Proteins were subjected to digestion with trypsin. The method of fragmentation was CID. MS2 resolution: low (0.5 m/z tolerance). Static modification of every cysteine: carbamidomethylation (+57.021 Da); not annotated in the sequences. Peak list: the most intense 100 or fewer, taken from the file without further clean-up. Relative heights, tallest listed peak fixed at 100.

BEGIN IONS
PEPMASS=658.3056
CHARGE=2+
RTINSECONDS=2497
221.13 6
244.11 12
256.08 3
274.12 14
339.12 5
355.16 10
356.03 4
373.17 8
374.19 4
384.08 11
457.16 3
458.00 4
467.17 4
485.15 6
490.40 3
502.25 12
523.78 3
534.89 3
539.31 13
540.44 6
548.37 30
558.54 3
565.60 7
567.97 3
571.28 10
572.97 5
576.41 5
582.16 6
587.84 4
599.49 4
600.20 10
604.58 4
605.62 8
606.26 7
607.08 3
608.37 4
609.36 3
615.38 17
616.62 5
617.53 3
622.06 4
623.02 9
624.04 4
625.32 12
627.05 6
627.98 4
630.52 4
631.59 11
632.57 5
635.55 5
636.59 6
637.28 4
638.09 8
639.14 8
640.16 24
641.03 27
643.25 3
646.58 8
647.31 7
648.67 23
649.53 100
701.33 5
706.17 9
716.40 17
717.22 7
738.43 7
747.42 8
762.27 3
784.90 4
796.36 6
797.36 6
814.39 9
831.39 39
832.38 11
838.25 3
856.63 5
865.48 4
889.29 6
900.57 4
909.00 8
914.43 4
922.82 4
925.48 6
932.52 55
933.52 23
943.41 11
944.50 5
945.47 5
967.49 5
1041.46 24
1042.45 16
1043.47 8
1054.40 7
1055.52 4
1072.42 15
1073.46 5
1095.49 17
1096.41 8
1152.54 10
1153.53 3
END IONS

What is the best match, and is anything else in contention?
#1 YGYTDTLEEPK: 99%

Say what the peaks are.
y2+ = 244.11 | y3+ = 373.17 | y4+ = 502.25 | y5+ = 615.38 | y6+ = 716.40 | y7+ = 831.39 | y8+ = 932.52 | y9+ = 1095.49 | y9++ = 548.37 | y10+ = 1152.54 | b2+ = 221.13 | b3+ = 384.08 | b4+ = 485.15 | b5+ = 600.20 | b6+ = 701.33 | b7+ = 814.39 | b8+ = 943.41 | b9+ = 1072.42 | y3-H2O+ = 355.16 | y8-H2O+ = 914.43 | b4-H2O+ = 467.17 | b5-H2O+ = 582.16 | b7-H2O+ = 796.36 | b8-H2O+ = 925.48 | b9-H2O+ = 1054.40 | a4+ = 457.16 | parent-H2O++ = 649.53 | y6+ M+1 = 717.22 | y7+ M+1 = 832.38 | y8+ M+1 = 933.52 | b8+ M+1 = 944.50 | b9-H2O+ M+1 = 1055.52 | b9+ M+1 = 1073.46 | y9+ M+1 = 1096.41 | y10+ M+1 = 1153.53

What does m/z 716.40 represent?
The peak at m/z 716.40 belongs to y6+, i.e. the last 6 residues (TLEEPK), charge 1+.

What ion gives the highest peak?
m/z 649.53 is identified as parent-H2O++, representing the whole peptide after loss of water.

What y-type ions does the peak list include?
y2, y3, y4, y5, y6, y7, y8, y9 and y10.